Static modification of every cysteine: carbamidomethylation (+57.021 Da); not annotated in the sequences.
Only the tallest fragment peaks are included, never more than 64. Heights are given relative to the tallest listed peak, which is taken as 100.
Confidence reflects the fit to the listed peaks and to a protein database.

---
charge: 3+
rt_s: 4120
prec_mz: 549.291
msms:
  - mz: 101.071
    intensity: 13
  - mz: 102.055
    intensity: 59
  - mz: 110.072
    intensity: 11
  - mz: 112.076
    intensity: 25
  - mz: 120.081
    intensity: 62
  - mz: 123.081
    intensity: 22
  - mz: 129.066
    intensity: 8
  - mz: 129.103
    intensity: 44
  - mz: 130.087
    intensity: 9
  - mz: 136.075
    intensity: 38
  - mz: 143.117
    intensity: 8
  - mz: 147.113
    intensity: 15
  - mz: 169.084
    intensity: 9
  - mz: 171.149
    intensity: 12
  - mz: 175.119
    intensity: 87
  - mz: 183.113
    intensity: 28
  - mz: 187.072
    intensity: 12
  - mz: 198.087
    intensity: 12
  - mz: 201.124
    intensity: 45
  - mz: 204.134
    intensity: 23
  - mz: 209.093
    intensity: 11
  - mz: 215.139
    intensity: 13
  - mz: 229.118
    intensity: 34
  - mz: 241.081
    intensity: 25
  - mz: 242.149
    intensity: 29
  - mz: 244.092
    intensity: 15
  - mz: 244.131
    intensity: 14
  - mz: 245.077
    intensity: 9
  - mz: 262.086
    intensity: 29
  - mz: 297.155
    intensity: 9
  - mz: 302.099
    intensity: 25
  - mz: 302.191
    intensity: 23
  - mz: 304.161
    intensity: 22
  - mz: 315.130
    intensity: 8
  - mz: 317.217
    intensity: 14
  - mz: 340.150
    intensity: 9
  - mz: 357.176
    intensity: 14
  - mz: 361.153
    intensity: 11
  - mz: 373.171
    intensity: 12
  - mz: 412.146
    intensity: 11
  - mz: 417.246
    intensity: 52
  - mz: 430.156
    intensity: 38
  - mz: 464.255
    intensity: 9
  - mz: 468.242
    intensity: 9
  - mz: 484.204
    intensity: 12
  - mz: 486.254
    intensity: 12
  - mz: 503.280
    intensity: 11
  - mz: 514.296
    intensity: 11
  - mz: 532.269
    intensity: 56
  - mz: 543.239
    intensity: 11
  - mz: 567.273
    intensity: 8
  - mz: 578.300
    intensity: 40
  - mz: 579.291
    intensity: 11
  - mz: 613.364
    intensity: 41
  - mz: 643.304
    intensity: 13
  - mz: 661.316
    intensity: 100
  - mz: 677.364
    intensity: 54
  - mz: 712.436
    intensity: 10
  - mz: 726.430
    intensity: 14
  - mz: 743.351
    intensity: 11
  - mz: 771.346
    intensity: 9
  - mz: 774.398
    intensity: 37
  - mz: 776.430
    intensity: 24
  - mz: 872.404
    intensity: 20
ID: EVIQDADVVVNM[+15.9949]IGK
Confidence: very likely, 90%
Other possibilities: none found
PTMs: oxidation on M12
Organism: Phaeodactylum tricornutum
Explained peaks:
* 101.071 = immonium Q
* 102.055 = a1
* 129.103 = y1-H2O
* 130.087 = y1-NH3
* 147.113 = y1
* 201.124 = a2
* 204.134 = y2
* 229.118 = b2
* 302.099 = int(DAD)
* 315.130 = int(QDA)
* 317.217 = y3
* 357.176 = int(IQD)
* 361.153 = int(VNM[+15.9949])
* 430.156 = int(QDAD)
* 464.255 = y4
* 514.296 = y5-CH4SO
* 567.273 = b5-H2O
* 578.300 = y5
* 613.364 = y6-CH4SO
* 677.364 = y6
* 712.436 = y7-CH4SO
* 771.346 = b7
* 776.430 = y7
Probable co-eluting peptide: KDEIQEEIEDLER [z=3] - y1 175.119, b2 244.131, y2 304.161, b3 373.171, y3 417.246, b4 486.254, y4 532.269, y5 661.316, y6 774.398, b7 872.404

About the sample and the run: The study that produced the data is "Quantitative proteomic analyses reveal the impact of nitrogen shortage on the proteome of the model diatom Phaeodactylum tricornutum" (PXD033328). The biological source of the sample is Phaeodactylum tricornutum. Experimental condition: strain: Pt1 CCMP2561; material: cells; time: 7 days. The sample was digested using trypsin. Instrument used: Q Exactive HF. Fragmentation used: HCD.